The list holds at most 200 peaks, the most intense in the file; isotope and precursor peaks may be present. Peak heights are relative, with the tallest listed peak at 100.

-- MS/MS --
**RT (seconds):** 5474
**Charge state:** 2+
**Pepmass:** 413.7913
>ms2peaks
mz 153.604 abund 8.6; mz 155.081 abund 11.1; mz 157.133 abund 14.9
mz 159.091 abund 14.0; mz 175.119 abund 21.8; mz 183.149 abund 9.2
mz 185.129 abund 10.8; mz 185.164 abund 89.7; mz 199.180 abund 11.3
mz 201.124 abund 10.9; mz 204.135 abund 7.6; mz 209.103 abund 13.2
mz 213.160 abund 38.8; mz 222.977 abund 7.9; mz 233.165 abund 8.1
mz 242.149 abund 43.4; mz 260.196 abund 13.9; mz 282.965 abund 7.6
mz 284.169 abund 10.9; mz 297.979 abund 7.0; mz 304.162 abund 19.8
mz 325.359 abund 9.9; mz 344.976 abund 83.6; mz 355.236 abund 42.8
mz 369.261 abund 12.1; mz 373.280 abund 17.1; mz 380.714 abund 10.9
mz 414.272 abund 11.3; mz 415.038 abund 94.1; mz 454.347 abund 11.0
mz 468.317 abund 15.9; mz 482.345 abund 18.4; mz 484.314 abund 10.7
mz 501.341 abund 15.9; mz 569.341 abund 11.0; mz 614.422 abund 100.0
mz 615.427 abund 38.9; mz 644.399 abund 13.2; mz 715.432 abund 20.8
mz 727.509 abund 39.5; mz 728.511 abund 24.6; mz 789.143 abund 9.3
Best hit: VLIQILK - 99%
Modifications: none
Elemental formula: C40H75N9O9
Calculated mass: 825.5688 Da
Explained intensity: 45%
Bonds covered: 5 of 6
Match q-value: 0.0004
From protein: Probable 6-oxopurine nucleoside phosphorylase (aq_568, O66839)
Protein's organism: Aquifex aeolicus
Order not shown by the fragments: L6-K7
Fragment ions:
y2: 260.196
y3: 373.280
y4: 501.341
y5: 614.422
y6: 727.509
b2: 213.160
y4-NH3: 484.314
a2: 185.164
internal LIQ: 355.236
internal LIQI: 468.317
y5 M+1: 615.427
y6 M+1: 728.511

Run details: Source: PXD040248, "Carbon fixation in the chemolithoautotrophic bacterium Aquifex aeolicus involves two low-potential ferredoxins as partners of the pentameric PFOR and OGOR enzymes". Taxon: Aquifex aeolicus. Shotgun proteomic profiling of the chemolithoautotrophic hyperthermophile Aquifex aeolicus grown on hydrogen, thiosulfate and CO2, to check which carbon fixation enzymes (reverse TCA cycle, putative Wood-Ljungdahl-like pathway) are produced. These two runs are duplicate total-protein extracts prepared with the S-Trap method; there is no experimental contrast. Sample conditions: strain: VF5; material: cells; medium: SME mineral medium with H2/CO2 and thiosulfate; time: late exponential phase; extract: soluble fraction. Proteins were subjected to digestion with trypsin. Mass spectrometer: Q Exactive. Fragmentation method: HCD.